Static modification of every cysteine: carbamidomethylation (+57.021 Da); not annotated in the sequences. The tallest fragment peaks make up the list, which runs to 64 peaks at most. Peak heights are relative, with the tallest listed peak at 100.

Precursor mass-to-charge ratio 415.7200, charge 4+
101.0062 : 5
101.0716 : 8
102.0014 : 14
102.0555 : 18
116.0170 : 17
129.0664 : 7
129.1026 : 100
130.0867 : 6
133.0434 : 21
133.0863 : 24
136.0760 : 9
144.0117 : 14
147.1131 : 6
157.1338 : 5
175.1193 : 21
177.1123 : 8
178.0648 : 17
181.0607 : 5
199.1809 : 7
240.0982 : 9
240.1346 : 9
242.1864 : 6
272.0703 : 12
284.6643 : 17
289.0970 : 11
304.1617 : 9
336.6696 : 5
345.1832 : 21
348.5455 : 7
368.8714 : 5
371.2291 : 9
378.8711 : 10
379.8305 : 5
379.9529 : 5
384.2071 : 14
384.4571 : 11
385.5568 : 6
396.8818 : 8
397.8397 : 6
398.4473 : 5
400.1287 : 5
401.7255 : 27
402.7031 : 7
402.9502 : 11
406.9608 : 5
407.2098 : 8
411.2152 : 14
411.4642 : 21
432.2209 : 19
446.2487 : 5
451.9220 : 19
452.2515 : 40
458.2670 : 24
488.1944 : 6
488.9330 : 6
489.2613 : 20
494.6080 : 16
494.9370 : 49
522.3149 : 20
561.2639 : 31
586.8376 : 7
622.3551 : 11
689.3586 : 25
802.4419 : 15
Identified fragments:
- y1 +R, 175.1193
- y2 +E, 304.1617
- y3 +Q, 432.2209
- y4 +E, 561.2639
- y5 +K, 689.3586
- y5^2, 345.1832
- y6 +L, 802.4419
- y6^2, 401.7255
- y7^2 +I, 458.2670
- y8^2 +K, 522.3149
- y8^3, 348.5455
- y9^2 +E, 586.8376
- y10^2 +A, 622.3551
- b2 +CQ, 289.0970
- b4 +QA, 488.1944
- y5-NH3^2, 336.6696
- b2-NH3, 272.0703
- b3-NH3, 400.1287
- a1, 133.0434
- parent-H2O^4, 411.2152
- parent-NH3^4, 411.4642
- internal EKI, 371.2291
- imm Q, 101.0716
- imm E, 102.0555
Best hit: CQQAEKILKEQER
Posterior probability: 99%
PTMs: only the fixed ones; Calculated monoisotopic mass: 1658.8410 Da; From protein: Stress-induced-phosphoprotein 1 (STIP1, P31948); Protein positions: 339-351; Organism: Homo sapiens; Neutral mass: 1658.851 Da; Order not shown by the fragments: C1-Q2

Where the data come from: The specimen is from Homo sapiens. Experimental condition: strain: K562; material: cytoplasmic fraction; extract: total protein; method: nanoLC-MS/MS Q Exactive Plus, data-dependent. Enzymatic digestion was performed using trypsin. Note that fragmentation was by HCD.